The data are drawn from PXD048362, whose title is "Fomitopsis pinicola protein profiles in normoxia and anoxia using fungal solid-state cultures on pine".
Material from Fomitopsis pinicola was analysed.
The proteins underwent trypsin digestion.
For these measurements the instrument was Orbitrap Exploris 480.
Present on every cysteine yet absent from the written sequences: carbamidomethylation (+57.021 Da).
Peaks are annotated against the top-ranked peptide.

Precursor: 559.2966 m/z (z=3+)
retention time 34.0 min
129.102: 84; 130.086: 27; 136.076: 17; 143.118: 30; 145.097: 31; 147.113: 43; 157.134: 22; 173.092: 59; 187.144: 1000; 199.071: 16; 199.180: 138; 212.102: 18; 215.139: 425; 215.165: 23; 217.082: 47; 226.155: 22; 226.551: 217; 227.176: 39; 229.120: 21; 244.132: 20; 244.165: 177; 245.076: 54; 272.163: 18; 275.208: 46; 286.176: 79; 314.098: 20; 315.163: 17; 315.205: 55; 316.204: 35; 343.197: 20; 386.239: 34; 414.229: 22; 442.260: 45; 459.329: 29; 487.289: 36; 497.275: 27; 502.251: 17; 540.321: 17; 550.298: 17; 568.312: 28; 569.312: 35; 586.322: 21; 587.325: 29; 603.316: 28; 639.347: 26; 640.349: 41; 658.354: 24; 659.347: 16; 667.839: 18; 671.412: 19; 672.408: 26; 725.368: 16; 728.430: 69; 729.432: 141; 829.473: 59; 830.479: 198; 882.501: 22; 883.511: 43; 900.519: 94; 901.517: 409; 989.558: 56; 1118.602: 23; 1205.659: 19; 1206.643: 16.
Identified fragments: y1+ 147.113 | y2+ 275.208 | y4+ 459.329 | y9+ 989.558 | y10+ 1118.602 | y11+ 1205.659 | y11++ 603.316 | y12++ 667.839 | y13++ 725.368 | b2+ 227.176 | y1-H2O+ 129.102 | y1-NH3+ 130.086 | y7-NH3++ 386.239 | a2+ 199.180
Assignment: LLDESESNSEIAIKK (90%)
Modified residues: none; Cleavages seen: 8 of 14; Observed mass: 1674.868 Da; Order not shown by the fragments: S7-I11, A12-I13
Likely also present: TLATGIATAAPK/2 at m/z 557.83, with b2+ 215.139 | y2+ 244.165 | b3+ 286.176 | y3+ 315.205 | y5+ 487.289 | y7+ 671.412 | y8+ 728.430 | y9+ 829.473 | y10+ 900.519